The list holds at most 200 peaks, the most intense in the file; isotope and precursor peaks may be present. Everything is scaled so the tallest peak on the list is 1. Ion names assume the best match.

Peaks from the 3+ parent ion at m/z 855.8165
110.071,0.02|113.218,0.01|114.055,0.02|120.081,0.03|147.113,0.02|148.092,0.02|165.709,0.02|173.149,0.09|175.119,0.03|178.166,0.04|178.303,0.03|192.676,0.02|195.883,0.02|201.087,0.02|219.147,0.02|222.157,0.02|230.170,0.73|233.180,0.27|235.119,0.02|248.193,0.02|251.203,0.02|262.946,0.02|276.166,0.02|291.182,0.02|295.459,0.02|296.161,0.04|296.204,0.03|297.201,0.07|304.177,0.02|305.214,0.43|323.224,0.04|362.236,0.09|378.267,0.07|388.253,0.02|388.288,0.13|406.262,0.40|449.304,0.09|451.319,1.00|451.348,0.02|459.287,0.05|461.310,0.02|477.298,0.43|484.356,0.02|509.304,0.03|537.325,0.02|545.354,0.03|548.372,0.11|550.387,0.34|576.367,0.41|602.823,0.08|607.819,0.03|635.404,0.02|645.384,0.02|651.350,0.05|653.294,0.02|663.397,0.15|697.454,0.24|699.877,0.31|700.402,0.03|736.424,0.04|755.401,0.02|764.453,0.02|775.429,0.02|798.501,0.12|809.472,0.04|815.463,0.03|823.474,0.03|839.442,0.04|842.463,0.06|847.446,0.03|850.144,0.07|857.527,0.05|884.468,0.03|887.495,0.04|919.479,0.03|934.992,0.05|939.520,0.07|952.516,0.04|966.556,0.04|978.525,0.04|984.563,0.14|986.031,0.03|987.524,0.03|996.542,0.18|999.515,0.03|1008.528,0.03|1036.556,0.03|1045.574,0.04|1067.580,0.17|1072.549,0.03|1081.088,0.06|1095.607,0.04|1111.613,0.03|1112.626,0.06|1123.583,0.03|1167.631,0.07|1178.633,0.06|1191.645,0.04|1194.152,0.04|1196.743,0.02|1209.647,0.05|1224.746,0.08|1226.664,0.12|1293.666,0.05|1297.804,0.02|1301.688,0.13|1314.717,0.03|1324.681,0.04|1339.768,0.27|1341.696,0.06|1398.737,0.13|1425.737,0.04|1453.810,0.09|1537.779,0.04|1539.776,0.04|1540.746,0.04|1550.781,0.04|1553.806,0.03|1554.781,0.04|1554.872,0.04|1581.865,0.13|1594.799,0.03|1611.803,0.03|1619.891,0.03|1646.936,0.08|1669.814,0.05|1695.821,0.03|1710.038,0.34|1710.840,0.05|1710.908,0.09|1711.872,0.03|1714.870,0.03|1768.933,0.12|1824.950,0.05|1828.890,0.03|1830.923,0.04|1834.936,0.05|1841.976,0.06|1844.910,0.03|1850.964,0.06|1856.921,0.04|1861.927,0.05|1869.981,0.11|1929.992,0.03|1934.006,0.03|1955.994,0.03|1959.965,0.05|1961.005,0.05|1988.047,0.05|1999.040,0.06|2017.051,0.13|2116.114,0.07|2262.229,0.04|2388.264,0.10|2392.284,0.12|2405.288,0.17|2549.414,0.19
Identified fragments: 451.32: y1, 550.39: y2, 697.45: y3, 798.50: y4, 984.56: y6, 1112.63: y7, 1226.66: y8, 1341.70: y9, 887.50: y10(2+), 406.26: b1, 477.30: b2, 576.37: b3, 663.40: b4, 1224.75: b6, 1339.77: b7, 1453.81: b8, 1581.87: b9, 1710.91: b10, 884.47: b11(2+), 934.99: b12(2+), 1008.53: b13(2+), 966.56: y6-H2O, 1095.61: y7-NH3, 1209.65: y8-NH3, 1036.56: y13-NH3(2+), 459.29: b2-H2O, 645.38: b4-H2O, 847.45: b10-NH3(2+), 1850.96: b12-H2O, 999.52: b13-H2O(2+), 378.27: a1, 449.30: a2, 548.37: a3, 635.40: a4, 1196.74: a6, 850.14: prec-NH3(3+), 120.08: imm(F), 305.21: intact tag
Top candidate: (+304.21)-TAVSEK(+304.21)DNQEGTFVK(+304.21)
Estimated probability: 99%
Modified residues: a TMTpro tag on the N-terminus, a TMTpro tag on K6 and a TMTpro tag on K15
Error: +0.4 ppm
Backbone bonds with an ion: 14 of 14
Protein match: Bleomycin hydrolase (Blmh, Q8R016)
Protein positions: 377-391

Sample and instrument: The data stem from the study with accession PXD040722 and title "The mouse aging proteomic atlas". Origin (species): Mus musculus. Sample conditions: strain: C57BL/6J; genotype: wild type; mixed in run: ages 6, 15, 24 and 30 months. The protease here was trypsin. The peptides were measured on Orbitrap Fusion Lumos.